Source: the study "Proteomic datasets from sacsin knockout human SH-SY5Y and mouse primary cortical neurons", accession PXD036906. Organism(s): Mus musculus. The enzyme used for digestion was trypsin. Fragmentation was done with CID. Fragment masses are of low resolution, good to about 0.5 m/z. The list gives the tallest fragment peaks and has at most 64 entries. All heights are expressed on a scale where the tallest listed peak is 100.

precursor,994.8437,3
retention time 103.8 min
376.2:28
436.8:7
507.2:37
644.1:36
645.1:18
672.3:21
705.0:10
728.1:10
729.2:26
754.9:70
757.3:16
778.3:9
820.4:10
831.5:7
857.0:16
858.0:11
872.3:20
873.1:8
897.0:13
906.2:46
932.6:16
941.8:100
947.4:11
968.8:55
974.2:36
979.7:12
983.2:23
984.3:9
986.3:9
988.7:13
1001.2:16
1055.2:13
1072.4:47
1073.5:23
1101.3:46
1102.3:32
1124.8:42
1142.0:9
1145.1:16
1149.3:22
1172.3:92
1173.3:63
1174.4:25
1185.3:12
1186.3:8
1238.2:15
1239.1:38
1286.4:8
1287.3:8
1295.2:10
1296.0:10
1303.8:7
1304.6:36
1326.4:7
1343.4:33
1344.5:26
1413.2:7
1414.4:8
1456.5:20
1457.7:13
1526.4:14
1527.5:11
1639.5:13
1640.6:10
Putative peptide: (tmt)-YSTFEEDAPGTVIGTLAEDLHMK(tmt)
How sure: 0.99
Modified residues: a TMT 6/10/11-plex tag on the N-terminus and a TMT 6/10/11-plex tag on K23
Molecular formula: C127[13C]8H210N28[15N]2O43S
Monoisotopic mass: 2981.5098 Da
Precursor error: -0.2 ppm
Backbone bonds with an ion: 18 of 22
From protein: Protocadherin-8 (Pcdh8, Q7TSK3)
Taxon: Mus musculus
Observed mass: 2981.509 Da
Order not shown by the fragments: S2-F4, P9-G10
Annotated peaks: 376.2 is y1 | 436.8 is y5 2+ | 507.2 is y2 | 644.1 is y3 | 645.1 is y3 13C | 672.3 is y10 2+ | 728.1 is b4 | 729.2 is y11 2+ | 754.9 is b12-H2O 2+ | 757.3 is y4 | 778.3 is y12 2+ | 857.0 is b5 or y14 2+ | 872.3 is y5 | 873.1 is y5 13C | 897.0 is y15-H2O 2+ | 906.2 is y15 2+ | 941.8 is y16 2+ | 986.3 is b6 | 988.7 is parent-H2O 3+ | 1001.2 is y6 | 1072.4 is y7 | 1073.5 is y7 13C | 1101.3 is b7 | 1102.3 is b7 13C | 1172.3 is b8 | 1173.3 is b8 13C | 1185.3 is y8 | 1186.3 is y8 13C | 1239.1 is b21 2+ | 1286.4 is y9 | 1296.0 is y22 2+ | 1304.6 is b22 2+ | 1326.4 is b10 | 1343.4 is y10 | 1344.5 is y10 13C | 1456.5 is y11 | 1457.7 is y11 13C | 1526.4 is b12 | 1527.5 is b12 13C | 1639.5 is b13 | 1640.6 is b13 13C